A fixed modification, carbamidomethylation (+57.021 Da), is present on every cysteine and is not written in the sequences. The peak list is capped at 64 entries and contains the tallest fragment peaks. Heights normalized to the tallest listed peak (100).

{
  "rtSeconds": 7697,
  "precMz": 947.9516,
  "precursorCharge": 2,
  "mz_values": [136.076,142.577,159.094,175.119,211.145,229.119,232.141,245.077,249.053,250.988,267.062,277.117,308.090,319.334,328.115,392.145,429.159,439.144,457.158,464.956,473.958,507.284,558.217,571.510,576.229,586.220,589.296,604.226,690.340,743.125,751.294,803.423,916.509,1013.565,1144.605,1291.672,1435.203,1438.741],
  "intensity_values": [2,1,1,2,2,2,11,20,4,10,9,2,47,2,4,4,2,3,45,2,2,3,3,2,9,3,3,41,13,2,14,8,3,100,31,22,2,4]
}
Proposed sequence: [Gln->pyro-Glu]-QTDEFFMPIITELDGR 0.99
Mods: cyclisation to pyroglutamate on the N-terminus
Calculated monoisotopic mass: 1893.8819 Da
Mass error: +3.6 ppm
Intensity explained: 79%
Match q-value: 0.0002
Protein match: phosphoglycerate mutase (2,3-diphosphoglycerate-independent) (8034180, B7Q0R0)
Protein positions: 233-248
Taxon: Ixodes scapularis
Precursor neutral mass: 1893.889 Da
Assigned peaks: {"175.119": "y1", "211.145": "PI internal", "229.119": "LD internal", "232.141": "y2", "245.077": "DE internal", "277.117": "EF internal", "328.115": "b3", "392.145": "DEF internal", "429.159": "a4", "439.144": "b4-H2O", "457.158": "b4", "507.284": "y9²⁺", "576.229": "a5", "586.220": "b5-H2O", "589.296": "y5", "604.226": "b5", "690.340": "y6", "751.294": "b6", "803.423": "y7", "916.509": "y8", "1013.565": "y9", "1144.605": "y10", "1291.672": "y11", "1438.741": "y12"}

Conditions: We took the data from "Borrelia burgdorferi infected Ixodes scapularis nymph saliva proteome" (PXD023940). The study identifies saliva proteins secreted by Ixodes scapularis nymph ticks, uninfected or infected with Borrelia burgdorferi, to find candidates linked to Lyme disease transmission. Saliva was collected non-invasively from unfed nymphs, from nymphs fed on rabbits every 12 h through 72 h, and from replete-fed nymphs. Each time point was analysed by LC-MS/MS in triplicate. The sample: organism: Ixodes scapularis; material: saliva. The digesting enzyme was trypsin. Data acquired on Q Exactive.